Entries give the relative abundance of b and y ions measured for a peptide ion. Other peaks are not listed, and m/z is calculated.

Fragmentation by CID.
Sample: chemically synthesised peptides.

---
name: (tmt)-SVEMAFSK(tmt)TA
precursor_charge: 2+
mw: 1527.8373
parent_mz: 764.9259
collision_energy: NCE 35
mzs: [720.402, 635.393, 747.391, 669.878, 545.313, 676.354, 984.539, 853.498, 782.461, 1113.581, 894.459, 1212.650, 317.202, 416.271, 548.361, 981.491, 606.828]
intensities: [999, 965, 914, 830, 542, 474, 440, 322, 305, 305, 237, 186, 169, 152, 119, 102, 68]
assignment: ["b9 2+", "y4", "b5", "b8 2+", "b3", "b4", "y7", "y6", "y5", "y8", "b6", "y9", "b1", "b2", "y3", "b7", "y9 2+"]

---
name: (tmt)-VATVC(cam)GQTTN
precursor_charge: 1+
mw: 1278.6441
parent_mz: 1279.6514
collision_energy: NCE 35
mzs: [945.503, 1147.598, 1046.550, 600.392, 760.422, 501.323, 817.444, 400.276, 951.420, 680.267, 779.335, 880.383]
intensities: [999, 969, 849, 420, 390, 270, 210, 120, 110, 60, 30, 20]
assignment: ["b7", "b9", "b8", "b4", "b5", "b3", "b6", "b2", "y9", "y6", "y7", "y8"]

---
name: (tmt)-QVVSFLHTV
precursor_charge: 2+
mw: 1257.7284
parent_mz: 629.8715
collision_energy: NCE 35
mzs: [571.332, 903.550, 520.808, 790.466, 356.193, 556.366, 451.261, 457.297, 643.398, 1040.609, 358.229, 469.277, 703.377, 802.446, 901.514]
intensities: [999, 629, 609, 150, 90, 80, 40, 40, 40, 40, 20, 20, 20, 10, 10]
assignment: ["b8 2+", "b6", "b7 2+", "b5", "y3", "b3", "y8 2+", "b2", "b4", "b7", "b1", "y4", "y6", "y7", "y8"]

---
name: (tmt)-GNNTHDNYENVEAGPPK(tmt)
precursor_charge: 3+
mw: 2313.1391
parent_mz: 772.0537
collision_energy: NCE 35
mzs: [872.890, 844.379, 744.339, 808.861, 627.403, 570.381, 694.805, 827.482, 698.440, 637.784, 376.276, 573.262, 473.328, 868.411, 921.416, 926.551, 285.694, 753.384, 1040.594, 377.196, 491.731, 616.325, 723.875, 982.454, 1145.517, 1169.636, 1274.560, 434.709, 1744.772]
intensities: [999, 819, 749, 709, 559, 529, 370, 310, 290, 150, 130, 70, 60, 50, 50, 50, 40, 40, 40, 30, 20, 20, 20, 20, 20, 20, 20, 10, 10]
assignment: ["b14 2+", "b13 2+", "b11 2+", "b12 2+", "y4", "y3", "b10 2+", "y6", "y5", "b9 2+", "y1", "b8 2+", "y2", "b6", "b15 2+", "y7", "y3 2+", "b5", "y8", "b5 2+", "b7 2+", "b4", "y11 2+", "b7", "b8", "y9", "b9", "b6 2+", "b14"]

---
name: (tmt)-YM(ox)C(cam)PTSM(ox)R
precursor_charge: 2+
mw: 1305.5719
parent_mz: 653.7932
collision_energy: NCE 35
mzs: [393.234, 607.287, 700.300, 898.400]
intensities: [999, 999, 999, 999]
assignment: ["b1", "y5", "b3", "b5"]

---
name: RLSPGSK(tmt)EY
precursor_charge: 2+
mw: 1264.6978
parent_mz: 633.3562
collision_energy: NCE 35
mzs: [542.819, 1109.604, 909.488, 996.520, 455.248, 478.298, 598.331, 357.224, 511.299, 812.435, 668.382, 755.414, 270.192, 454.277, 498.764, 555.306, 406.721, 1084.631, 311.124, 378.210, 955.589]
intensities: [999, 470, 340, 210, 160, 140, 80, 70, 60, 60, 50, 50, 40, 40, 40, 40, 20, 20, 10, 10, 10]
assignment: ["b8 2+", "y8", "y6", "y7", "y6 2+", "b7 2+", "b6", "b3", "b5", "y5", "y3", "y4", "b2", "b4", "y7 2+", "y8 2+", "y5 2+", "b8", "y2", "y4 2+", "b7"]

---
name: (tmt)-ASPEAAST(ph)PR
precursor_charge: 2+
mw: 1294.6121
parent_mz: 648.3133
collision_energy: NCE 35
mzs: [272.172, 908.387, 614.335, 756.409, 682.292, 388.239, 611.255, 301.207, 540.218, 685.372, 843.441, 995.419, 485.292, 811.335, 1024.455, 1121.508]
intensities: [999, 260, 130, 80, 70, 60, 50, 40, 30, 30, 30, 30, 20, 10, 10, 10]
assignment: ["y2", "y8", "b4", "b6", "y6", "b2", "y5", "b1", "y4", "b5", "b7", "y9", "b3", "y7", "b8", "b9"]

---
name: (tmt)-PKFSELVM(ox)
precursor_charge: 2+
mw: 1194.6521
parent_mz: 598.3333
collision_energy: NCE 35
mzs: [466.276, 515.810, 931.545, 1030.613, 507.248, 818.461, 265.122, 409.734, 455.318, 378.206, 689.418, 602.386, 741.349, 345.213, 435.225]
intensities: [999, 829, 340, 340, 240, 180, 140, 130, 130, 70, 70, 60, 40, 30, 10]
assignment: ["b6 2+", "b7 2+", "b6", "b7", "y4", "b5", "y2", "b5 2+", "b2", "y3", "b4", "b3", "y6", "b4 2+", "y7 2+"]